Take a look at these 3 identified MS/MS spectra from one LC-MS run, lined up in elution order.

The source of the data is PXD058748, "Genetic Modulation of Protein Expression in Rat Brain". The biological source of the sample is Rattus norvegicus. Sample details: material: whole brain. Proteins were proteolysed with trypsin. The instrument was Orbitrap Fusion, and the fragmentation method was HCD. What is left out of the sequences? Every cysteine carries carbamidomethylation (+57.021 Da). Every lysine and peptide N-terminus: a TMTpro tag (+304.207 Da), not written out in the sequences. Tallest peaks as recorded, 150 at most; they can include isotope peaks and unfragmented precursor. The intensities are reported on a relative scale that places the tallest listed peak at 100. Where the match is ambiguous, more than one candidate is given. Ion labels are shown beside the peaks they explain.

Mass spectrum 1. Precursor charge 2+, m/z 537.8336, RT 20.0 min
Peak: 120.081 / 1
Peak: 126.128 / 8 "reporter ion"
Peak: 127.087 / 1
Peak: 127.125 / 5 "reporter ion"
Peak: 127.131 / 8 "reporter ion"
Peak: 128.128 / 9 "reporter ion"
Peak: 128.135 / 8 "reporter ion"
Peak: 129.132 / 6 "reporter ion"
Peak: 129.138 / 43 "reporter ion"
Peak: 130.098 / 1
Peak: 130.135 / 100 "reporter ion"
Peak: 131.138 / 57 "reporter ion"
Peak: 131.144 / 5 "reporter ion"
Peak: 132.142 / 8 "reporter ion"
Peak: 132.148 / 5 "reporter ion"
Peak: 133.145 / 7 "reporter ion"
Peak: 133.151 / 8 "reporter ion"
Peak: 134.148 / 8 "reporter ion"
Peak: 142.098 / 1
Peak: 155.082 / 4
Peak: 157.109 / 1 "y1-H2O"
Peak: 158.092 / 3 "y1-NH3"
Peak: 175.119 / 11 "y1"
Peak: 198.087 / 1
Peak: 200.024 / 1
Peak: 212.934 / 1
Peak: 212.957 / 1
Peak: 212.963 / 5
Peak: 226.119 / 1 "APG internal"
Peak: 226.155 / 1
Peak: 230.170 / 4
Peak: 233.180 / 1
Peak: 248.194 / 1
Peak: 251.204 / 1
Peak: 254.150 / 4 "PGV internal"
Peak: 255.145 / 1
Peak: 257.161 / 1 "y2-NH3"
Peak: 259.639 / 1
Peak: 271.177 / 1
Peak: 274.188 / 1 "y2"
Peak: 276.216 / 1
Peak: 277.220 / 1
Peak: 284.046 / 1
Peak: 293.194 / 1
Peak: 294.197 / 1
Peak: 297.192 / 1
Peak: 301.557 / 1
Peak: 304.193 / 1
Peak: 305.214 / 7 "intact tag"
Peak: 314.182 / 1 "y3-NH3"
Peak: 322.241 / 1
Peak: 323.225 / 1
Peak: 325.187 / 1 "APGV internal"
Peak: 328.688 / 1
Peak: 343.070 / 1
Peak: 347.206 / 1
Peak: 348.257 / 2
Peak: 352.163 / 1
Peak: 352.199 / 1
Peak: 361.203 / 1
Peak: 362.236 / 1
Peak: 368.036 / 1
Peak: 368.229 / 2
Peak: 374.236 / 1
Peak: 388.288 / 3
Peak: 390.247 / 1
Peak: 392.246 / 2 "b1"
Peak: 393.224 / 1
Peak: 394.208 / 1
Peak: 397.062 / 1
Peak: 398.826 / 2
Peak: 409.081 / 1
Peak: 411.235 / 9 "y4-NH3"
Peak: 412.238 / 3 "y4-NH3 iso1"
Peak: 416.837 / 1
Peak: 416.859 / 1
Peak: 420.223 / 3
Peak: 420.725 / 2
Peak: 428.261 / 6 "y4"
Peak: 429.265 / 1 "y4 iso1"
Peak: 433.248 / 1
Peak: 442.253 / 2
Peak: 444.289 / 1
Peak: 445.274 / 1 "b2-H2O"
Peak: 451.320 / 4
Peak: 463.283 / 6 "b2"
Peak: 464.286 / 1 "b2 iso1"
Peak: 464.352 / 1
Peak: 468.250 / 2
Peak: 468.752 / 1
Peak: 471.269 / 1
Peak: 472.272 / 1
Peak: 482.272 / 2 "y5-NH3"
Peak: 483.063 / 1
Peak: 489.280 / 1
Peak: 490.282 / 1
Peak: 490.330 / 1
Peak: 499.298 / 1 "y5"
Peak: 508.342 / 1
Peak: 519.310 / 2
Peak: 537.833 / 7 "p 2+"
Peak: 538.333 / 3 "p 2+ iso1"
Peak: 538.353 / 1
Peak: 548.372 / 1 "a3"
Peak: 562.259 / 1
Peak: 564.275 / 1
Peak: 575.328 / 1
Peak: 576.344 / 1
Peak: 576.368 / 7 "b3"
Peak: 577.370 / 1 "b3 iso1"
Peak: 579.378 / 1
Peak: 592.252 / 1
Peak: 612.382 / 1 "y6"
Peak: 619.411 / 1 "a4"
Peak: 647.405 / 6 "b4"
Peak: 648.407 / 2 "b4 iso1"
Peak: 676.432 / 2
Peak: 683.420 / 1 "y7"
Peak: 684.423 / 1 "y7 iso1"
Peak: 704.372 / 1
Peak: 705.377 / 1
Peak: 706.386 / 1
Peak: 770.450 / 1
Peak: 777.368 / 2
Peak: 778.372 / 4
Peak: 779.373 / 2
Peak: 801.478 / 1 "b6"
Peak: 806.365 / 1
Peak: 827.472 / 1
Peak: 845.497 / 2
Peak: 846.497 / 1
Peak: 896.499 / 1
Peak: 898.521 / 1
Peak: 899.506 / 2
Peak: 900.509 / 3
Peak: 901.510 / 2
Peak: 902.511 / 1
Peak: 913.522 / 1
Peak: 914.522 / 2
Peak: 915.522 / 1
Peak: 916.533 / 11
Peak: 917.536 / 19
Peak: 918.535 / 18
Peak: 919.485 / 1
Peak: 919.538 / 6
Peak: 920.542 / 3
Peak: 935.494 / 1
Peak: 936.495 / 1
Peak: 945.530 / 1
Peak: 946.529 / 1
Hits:
* SALAPGVR - 85%
Monoisotopic mass: 1073.6518 Da; Protein's organism: Rattus norvegicus

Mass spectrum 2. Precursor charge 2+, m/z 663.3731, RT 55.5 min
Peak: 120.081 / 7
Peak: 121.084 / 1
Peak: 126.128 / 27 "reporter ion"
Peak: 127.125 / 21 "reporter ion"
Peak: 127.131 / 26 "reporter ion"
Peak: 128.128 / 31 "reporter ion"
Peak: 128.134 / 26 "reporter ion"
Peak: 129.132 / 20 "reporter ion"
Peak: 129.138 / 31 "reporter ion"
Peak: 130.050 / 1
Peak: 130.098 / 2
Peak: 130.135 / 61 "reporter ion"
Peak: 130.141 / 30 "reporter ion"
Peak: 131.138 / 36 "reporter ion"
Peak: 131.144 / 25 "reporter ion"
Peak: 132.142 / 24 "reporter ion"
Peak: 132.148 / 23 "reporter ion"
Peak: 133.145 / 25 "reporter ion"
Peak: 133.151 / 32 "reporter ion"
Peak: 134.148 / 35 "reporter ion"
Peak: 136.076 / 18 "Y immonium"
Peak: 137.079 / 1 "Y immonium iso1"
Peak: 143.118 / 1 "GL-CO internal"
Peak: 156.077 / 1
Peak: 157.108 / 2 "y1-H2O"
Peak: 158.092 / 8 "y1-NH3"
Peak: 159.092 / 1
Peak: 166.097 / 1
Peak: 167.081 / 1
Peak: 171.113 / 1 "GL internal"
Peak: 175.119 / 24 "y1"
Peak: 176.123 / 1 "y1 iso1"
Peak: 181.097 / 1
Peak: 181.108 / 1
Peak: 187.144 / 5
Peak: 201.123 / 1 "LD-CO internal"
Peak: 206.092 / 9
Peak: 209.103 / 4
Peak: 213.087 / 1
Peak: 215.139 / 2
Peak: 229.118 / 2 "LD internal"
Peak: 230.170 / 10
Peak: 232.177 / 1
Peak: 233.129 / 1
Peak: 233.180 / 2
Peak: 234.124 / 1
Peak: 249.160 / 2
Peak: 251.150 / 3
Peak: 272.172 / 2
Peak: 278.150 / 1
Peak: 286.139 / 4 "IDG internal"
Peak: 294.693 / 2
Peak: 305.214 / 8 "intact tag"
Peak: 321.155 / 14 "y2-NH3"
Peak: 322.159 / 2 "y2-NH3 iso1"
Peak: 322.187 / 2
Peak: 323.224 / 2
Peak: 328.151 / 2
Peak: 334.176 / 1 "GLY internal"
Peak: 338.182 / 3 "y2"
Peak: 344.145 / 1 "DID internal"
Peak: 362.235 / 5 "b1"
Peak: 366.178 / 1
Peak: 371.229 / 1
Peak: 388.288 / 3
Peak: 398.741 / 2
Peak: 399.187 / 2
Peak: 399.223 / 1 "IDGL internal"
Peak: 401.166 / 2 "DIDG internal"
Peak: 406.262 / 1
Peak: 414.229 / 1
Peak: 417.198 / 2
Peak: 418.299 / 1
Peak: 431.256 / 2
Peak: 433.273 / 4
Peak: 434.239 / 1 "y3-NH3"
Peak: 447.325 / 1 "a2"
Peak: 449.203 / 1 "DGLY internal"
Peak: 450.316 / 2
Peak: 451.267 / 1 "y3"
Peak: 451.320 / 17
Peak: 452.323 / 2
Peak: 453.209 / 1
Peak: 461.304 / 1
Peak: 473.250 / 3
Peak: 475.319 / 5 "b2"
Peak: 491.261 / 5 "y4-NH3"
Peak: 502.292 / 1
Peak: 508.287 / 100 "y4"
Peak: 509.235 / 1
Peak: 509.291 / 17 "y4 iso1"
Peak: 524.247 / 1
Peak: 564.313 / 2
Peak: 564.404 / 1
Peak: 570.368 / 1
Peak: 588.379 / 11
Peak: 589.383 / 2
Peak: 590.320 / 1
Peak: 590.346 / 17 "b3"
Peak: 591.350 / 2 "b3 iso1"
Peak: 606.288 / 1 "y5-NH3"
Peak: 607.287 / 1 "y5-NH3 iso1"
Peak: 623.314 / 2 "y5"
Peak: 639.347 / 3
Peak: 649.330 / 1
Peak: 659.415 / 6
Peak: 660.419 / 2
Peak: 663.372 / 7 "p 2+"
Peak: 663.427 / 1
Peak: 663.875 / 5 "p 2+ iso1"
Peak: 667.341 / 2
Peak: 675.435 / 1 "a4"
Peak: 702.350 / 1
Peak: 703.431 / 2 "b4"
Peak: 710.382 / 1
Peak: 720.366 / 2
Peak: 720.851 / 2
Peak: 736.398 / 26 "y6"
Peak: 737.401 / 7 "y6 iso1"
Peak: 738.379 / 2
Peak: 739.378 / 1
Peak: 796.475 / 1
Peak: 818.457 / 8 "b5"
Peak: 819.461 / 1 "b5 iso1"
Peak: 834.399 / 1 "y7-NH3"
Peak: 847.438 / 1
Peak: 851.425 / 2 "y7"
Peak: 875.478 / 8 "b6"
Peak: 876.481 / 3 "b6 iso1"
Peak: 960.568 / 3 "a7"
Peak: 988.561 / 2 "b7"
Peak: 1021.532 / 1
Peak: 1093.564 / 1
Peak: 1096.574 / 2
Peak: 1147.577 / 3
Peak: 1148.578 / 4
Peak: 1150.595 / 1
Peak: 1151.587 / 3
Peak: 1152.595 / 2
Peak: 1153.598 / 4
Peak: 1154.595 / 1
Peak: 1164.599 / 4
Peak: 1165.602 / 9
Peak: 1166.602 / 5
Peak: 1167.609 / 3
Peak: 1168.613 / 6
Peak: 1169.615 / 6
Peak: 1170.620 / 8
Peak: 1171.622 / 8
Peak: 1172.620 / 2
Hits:
* GLDIDGLYR - 98%
Monoisotopic mass: 1324.7312 Da; Protein's organism: Rattus norvegicus

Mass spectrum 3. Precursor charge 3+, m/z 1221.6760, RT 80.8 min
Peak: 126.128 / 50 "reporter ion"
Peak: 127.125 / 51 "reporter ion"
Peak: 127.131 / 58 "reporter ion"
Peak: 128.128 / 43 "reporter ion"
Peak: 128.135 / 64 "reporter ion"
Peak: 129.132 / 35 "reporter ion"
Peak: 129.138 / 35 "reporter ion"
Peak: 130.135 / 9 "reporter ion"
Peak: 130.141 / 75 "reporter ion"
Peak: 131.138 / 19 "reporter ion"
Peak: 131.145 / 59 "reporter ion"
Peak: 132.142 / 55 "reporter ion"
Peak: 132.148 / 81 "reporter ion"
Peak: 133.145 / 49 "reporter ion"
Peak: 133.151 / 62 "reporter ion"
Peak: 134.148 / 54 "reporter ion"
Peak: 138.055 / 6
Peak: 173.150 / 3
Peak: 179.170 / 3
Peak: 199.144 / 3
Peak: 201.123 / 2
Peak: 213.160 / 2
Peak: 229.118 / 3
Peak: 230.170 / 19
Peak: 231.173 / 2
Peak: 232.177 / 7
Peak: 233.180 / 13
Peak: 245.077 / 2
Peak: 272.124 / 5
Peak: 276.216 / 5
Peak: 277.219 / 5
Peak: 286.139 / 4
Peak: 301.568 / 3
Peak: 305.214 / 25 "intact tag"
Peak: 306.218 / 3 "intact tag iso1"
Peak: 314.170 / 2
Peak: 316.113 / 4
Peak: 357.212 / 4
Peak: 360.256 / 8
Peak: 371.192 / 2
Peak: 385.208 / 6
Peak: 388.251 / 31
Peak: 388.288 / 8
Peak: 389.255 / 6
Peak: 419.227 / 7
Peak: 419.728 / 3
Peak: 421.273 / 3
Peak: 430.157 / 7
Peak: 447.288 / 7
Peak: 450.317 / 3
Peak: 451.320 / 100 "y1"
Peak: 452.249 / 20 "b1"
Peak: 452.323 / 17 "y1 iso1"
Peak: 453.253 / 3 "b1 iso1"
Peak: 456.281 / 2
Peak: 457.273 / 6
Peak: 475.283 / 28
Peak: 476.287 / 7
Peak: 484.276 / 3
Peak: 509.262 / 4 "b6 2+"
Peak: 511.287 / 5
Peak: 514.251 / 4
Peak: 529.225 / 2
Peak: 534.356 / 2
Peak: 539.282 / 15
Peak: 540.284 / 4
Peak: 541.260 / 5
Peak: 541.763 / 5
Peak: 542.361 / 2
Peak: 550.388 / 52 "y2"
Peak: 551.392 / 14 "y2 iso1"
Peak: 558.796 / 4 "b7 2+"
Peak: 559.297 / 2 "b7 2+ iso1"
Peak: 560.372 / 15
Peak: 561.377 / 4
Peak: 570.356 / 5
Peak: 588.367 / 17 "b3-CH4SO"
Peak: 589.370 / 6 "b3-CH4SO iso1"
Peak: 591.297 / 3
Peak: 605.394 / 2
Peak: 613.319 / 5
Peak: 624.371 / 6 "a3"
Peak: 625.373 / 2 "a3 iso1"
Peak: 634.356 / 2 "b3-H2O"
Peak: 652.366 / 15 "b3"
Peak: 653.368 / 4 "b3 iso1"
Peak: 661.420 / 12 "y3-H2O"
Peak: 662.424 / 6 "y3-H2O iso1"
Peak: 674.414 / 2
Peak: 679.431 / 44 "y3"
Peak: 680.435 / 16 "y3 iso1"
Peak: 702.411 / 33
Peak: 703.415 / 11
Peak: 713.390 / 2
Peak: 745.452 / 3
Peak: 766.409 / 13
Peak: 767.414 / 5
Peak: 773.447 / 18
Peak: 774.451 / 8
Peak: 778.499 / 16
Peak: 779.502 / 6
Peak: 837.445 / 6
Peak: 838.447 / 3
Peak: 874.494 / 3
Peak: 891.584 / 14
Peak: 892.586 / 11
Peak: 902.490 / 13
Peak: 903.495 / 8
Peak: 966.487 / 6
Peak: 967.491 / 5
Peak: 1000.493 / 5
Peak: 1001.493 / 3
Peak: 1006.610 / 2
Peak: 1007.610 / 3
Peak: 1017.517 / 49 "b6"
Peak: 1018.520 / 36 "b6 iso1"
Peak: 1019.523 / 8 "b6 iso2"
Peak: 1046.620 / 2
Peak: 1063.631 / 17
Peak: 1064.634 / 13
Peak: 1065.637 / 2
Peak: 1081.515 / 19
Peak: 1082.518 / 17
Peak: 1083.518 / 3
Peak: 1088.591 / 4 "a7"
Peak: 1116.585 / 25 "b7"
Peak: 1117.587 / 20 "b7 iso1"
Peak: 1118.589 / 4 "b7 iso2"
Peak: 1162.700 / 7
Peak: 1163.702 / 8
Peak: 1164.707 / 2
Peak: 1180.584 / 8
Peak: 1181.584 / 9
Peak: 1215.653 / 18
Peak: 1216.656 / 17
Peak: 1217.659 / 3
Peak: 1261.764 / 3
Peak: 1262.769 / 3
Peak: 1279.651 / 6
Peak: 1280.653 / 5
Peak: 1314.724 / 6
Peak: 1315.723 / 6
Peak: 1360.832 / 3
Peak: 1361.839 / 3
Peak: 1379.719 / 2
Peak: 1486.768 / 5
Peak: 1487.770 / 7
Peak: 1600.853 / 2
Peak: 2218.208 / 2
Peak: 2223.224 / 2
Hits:
* M[Oxidation]LSHMPVESKPSAGLAHSAPALFEVK - 90%
Monoisotopic mass: 3662.0146 Da; Protein's organism: Rattus norvegicus